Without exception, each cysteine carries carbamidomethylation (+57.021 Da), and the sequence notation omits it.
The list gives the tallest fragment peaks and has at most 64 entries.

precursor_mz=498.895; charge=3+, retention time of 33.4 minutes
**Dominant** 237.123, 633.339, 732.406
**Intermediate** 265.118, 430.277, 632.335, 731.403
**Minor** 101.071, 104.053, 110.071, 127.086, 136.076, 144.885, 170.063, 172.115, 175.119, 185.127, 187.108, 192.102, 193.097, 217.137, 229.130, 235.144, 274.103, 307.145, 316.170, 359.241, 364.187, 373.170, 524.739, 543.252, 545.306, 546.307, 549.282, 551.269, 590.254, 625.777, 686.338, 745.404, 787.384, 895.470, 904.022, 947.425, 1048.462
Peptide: MIAMTCTHAAMTR, 90%
Mods: only the fixed ones | Elemental formula: C59H103N19O18S4 | Explained intensity: 8% | Bonds covered: 8 of 12 | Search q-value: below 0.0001 | Species: Toxoplasma gondii | Residues whose order the peaks leave open: M1-I2, A9-T12
Assignments:
104.05 → imm(M)
110.07 → imm(H)
175.12 → y1
217.14 → a2
316.17 → b3
524.74 → y9++
549.28 → y5
590.25 → y10++
625.78 → y11++
686.34 → y6
787.38 → y7
947.43 → y8
1048.46 → y9

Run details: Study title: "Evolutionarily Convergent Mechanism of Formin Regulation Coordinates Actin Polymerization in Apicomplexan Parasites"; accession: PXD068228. The sample was obtained from Toxoplasma gondii ME49. Recorded for this sample: strain: ME49; extract: in-gel tryptic digest. The digestion used trypsin. Measured on Orbitrap Eclipse.